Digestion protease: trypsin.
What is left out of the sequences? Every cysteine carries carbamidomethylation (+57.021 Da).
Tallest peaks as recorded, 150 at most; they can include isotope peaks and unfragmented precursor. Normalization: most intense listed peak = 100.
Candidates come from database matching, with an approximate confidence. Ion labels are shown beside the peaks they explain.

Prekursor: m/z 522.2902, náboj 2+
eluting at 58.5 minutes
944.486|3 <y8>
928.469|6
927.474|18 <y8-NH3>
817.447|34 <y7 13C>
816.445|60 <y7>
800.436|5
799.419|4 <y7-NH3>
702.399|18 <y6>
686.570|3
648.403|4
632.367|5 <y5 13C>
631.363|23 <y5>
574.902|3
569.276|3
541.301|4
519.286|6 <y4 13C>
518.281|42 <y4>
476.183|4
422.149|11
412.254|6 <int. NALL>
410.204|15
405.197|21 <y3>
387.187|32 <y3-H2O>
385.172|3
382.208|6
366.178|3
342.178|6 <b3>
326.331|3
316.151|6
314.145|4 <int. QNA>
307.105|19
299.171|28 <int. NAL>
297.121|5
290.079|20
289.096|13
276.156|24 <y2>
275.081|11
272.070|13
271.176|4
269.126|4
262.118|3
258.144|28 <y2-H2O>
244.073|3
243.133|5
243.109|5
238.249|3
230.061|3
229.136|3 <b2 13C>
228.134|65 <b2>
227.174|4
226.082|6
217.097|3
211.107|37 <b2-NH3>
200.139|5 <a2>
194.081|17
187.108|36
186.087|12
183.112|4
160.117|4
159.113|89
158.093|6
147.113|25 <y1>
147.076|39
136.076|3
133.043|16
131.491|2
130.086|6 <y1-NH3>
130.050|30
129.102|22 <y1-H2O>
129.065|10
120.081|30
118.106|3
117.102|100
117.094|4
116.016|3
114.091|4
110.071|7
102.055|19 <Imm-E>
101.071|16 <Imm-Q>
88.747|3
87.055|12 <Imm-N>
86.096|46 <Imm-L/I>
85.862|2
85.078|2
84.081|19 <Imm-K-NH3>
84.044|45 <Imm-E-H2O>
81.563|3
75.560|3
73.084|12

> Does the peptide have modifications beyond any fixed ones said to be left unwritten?
No modification to report.

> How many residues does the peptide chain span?
Peptide length = 9 residues.

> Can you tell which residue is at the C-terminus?
K (lysine).

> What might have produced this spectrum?
1. VQNALLEEK	very strong, 99%

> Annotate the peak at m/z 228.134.
The ion b2 accounts for m/z 228.134: the first 2 residues (VQ), charge 1+.

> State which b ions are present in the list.
b2 and b3.